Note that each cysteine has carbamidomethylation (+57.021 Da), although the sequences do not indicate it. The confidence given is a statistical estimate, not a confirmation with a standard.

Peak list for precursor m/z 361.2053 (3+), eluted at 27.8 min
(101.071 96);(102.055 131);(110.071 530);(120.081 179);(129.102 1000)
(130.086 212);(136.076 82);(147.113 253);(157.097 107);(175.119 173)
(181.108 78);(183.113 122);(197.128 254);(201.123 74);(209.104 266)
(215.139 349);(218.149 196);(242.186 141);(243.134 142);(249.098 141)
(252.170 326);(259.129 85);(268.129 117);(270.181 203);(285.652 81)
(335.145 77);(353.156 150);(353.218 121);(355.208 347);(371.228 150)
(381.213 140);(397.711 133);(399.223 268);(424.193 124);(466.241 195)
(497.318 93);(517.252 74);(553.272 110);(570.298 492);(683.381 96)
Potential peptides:
* (+27.99)-KIEISQHAK - fairly confident, 90%
Modified residues: formylation on the N-terminus
Chemical formula: C47H80N14O15
Theoretical neutral mass: 1080.5928 Da
Intensity explained: 82%
Bond coverage: 7 of 8
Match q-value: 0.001
Protein match: Large ribosomal subunit protein eL43 (RPL37A, P61513)
Taxon: Homo sapiens
Neutral mass: 1080.594 Da
Order not shown by the fragments: S5-Q6
Annotation: 101.071 -> imm. Q | 102.055 -> imm. E | 110.071 -> imm. H | 129.102 -> a1 | 130.086 -> y1-17 | 147.113 -> y1 | 157.097 -> b1 | 181.108 -> int HA-28 | 201.123 -> y2-17 | 209.104 -> int HA | 215.139 -> int IE-28 | 218.149 -> y2 | 242.186 -> a2 | 243.134 -> int IE | 252.170 -> b2-18 | 270.181 -> b2 | 285.652 -> y5(2+) | 335.145 -> int SQH-18 | 353.156 -> int SQH | 355.208 -> y3 | 371.228 -> a3 | 381.213 -> b3-18 | 397.711 -> y7-18(2+) | 399.223 -> b3 | 424.193 -> int SQHA | 466.241 -> y4-17 | 553.272 -> y5-17 | 570.298 -> y5 | 683.381 -> y6

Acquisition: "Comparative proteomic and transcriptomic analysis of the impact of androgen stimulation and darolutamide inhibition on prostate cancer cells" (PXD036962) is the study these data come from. Sampled organism(s): Homo sapiens. Sample conditions: strain: VCaP; material: prostate cancer cell line. The peptides come from proteins digested with trypsin. Measured on Q Exactive Plus (HCD).